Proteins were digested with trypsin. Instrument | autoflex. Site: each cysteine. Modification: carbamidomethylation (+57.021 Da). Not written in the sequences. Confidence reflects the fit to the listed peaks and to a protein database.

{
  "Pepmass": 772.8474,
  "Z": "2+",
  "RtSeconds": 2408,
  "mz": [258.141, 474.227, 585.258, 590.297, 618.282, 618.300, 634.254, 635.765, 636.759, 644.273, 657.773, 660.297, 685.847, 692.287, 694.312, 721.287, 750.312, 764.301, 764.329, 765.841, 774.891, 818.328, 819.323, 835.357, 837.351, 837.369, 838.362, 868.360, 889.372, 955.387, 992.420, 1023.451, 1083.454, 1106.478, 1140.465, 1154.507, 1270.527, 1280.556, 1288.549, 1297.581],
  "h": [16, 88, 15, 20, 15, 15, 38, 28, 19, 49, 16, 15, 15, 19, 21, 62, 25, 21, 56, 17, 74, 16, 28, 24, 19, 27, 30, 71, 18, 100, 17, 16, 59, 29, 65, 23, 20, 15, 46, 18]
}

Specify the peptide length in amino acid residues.
A total of 14 residues.

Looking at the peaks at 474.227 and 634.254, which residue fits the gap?
With a residue mass of 160.031, cysteine (C) with carbamidomethylation matches the gap of 160.027.

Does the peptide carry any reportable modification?
None.

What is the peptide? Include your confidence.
{"TGVFGQSFSCPSDR": "99%"}

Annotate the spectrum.
258.141 b3
474.227 y4
590.297 b6
634.254 y5
635.765 y11-NH3(2+)
644.273 y11(2+)
660.297 b7-NH3
721.287 y6
764.329 prec-NH3(2+)
868.360 y7
955.387 y8
1083.454 y9
1140.465 y10
1270.527 y11-NH3

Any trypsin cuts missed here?
No.

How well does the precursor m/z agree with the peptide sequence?
Calc. m/z 772.8435, error +5.0 ppm.

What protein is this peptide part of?
Macrosialin (CD68, P34810), residues 305 to 318.